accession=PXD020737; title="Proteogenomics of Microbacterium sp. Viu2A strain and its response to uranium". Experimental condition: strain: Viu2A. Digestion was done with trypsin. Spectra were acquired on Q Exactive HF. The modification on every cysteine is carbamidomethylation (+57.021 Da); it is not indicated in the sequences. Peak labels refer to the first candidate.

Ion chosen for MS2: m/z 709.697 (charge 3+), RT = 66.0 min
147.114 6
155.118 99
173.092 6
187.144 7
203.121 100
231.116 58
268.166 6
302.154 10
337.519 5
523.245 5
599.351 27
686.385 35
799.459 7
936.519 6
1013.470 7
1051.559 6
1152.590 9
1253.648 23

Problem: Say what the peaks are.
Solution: 147.11 y1 +K; 599.35 y6; 686.39 y7 +S; 799.46 y8 +I; 936.52 y9 +H; 1051.56 y10 +D; 1152.59 y11 +T; 1253.65 y12 +T; 231.12 b2 +VM; 302.15 b3 +A; 203.12 a2; 173.09 int AT

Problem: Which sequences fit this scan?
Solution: VMATLGDSVTTDHISPAGNIK, 0.99

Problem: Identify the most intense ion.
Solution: m/z 203.121 is identified as a2, representing the first 2 residues (VM), charge 1+, minus CO.

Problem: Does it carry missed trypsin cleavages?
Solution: No site was missed.

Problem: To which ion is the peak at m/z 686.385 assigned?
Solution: The ion at m/z 686.385 is y7, corresponding to the last 7 residues (SPAGNIK), charge 1+.

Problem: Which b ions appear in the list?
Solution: b2 and b3.